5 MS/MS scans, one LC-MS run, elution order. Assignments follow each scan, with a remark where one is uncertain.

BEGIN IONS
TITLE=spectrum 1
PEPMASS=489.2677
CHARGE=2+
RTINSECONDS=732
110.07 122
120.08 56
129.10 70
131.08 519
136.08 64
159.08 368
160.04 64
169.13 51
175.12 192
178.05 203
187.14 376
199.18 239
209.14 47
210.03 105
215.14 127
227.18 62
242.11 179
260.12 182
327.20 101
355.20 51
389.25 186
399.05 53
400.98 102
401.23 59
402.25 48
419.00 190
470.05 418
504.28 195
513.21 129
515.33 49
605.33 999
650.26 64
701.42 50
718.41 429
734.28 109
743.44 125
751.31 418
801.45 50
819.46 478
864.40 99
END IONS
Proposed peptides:
#1 SATLTDTLR: secure
Precursor error: +2.0 ppm; Intensity explained: 59%; Protein match: Probable ATP-dependent RNA helicase DDX49 (DDX49, Q9Y6V7); Protein's organism: Homo sapiens; Observed mass: 976.521 Da
Fragment matches: 605.33 y5, 131.08 a2, 819.46 y7, 718.41 y6, 187.14 int. TL-CO, 159.08 b2, 504.28 y4, 175.12 y1, 389.25 y3, 260.12 b3, 242.11 b3-H2O, 215.14 int. TL, 401.23 y7-H2O^2, 355.20 b4-H2O, 801.45 y7-H2O

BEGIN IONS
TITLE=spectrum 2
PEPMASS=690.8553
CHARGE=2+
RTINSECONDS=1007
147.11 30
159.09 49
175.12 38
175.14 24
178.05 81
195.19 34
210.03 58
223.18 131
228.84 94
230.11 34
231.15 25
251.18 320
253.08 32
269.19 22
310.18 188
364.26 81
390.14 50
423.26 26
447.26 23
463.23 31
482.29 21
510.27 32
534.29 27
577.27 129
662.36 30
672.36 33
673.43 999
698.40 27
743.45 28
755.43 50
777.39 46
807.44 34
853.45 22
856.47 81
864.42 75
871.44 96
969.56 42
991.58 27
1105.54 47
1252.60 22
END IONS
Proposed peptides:
#1 KFSFPTVALHSM(+15.99): favoured
Observed mass: 1379.696 Da
Fragment matches: 871.44 y8, 390.14 y3, 1105.54 y10, 807.44 b7, 253.08 y2, 510.27 b4, 1252.60 y11

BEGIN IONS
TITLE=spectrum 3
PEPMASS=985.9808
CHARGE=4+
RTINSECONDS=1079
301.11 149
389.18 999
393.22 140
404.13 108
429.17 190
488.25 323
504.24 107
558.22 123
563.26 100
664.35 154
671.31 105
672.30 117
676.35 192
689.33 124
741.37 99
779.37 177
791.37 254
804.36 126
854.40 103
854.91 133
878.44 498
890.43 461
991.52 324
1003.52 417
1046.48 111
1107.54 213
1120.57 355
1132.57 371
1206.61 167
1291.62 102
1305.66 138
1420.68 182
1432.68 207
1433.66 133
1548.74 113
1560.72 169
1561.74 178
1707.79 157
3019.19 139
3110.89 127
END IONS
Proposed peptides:
#1 VTLFSDSKPLGSEDIDNQGLMMPKEEKQM(+15.99)DLNTGR picked at isotope +1: outside chance
Observed mass: 3939.894 Da (M+1 peak)
Fragment matches: 488.25 b9^2, 1561.74 y13, 804.36 y7-H2O

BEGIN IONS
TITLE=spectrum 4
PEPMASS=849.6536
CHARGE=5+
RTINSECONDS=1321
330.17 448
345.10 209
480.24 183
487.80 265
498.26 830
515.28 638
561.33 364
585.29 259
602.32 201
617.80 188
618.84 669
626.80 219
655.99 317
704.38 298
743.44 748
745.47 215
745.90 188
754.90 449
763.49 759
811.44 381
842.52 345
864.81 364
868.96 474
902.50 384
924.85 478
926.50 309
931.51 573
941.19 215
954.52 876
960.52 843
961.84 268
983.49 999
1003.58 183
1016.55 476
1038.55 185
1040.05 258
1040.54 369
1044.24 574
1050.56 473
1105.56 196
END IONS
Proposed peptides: none found
Observed mass: 4243.232 Da

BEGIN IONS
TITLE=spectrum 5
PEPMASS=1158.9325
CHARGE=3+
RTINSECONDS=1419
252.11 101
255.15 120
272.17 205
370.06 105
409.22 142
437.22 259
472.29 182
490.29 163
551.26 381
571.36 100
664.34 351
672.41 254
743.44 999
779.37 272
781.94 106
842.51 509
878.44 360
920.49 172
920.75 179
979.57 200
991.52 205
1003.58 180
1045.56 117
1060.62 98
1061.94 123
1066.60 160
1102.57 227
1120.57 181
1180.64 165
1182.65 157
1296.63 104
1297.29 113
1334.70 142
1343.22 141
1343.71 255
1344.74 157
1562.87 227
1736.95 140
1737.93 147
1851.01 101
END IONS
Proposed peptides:
#1 GAGSYTIMVLFADQATPTSPIRVKVEPSHDASK picked at isotope +1: outside chance
Observed mass: 3473.776 Da (M+1 peak)
Fragment matches: 1562.87 y14, 1334.70 y12-H2O, 781.94 y14^2

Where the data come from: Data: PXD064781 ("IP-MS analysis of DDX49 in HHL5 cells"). Sample: Homo sapiens. Experimental condition: strain: HHL5; material: hepatocyte cell line cells; treatment: oleic acid/palmitic acid; time: 24 h; extract: anti-Flag immunoprecipitation, SDS-PAGE lane. For digestion, trypsin was used. Instrument: Orbitrap Exploris 480; fragmentation: HCD.